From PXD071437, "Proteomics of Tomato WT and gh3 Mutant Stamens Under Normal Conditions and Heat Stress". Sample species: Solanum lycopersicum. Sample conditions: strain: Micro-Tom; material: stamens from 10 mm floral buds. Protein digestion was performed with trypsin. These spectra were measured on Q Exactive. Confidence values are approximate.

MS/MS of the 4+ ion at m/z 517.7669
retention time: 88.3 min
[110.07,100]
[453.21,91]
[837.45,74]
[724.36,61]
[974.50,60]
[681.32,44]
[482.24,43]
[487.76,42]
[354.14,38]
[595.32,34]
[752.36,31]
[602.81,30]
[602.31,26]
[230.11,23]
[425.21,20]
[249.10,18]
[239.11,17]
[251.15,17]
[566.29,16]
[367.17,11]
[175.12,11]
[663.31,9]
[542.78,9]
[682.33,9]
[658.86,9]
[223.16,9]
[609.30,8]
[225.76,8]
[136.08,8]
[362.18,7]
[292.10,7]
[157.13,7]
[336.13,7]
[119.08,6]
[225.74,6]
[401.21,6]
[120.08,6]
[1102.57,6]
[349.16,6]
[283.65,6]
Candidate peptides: {"HTDVLDAITQHLEIGSYR": "near certain"}
PTMs: none
Error: -0.0 ppm
Bond coverage: 15 of 17
Neutral mass: 2067.038 Da
Stretches of unproven order: H1-T2, S16-Y17
Interpreted peaks: 175.12 (y1) | 425.21 (y3) | 482.24 (y4) | 595.32 (y5) | 724.36 (y6) | 837.45 (y7) | 974.50 (y8) | 487.76 (y8(2+)) | 1102.57 (y9) | 602.31 (y10(2+)) | 239.11 (b2) | 354.14 (b3) | 453.21 (b4) | 566.29 (b5) | 283.65 (b5(2+)) | 681.32 (b6) | 752.36 (b7) | 542.78 (y9-H2O(2+)) | 336.13 (b3-H2O) | 663.31 (b6-H2O) | 223.16 (internal-HL-CO) | 230.11 (internal-TQ) | 251.15 (internal-HL) | 349.16 (internal-TQH-H2O) | 367.17 (internal-TQH) | 401.21 (internal-DAIT) | 110.07 (imm H) | 136.08 (imm Y) | 602.81 (y10(2+)+i)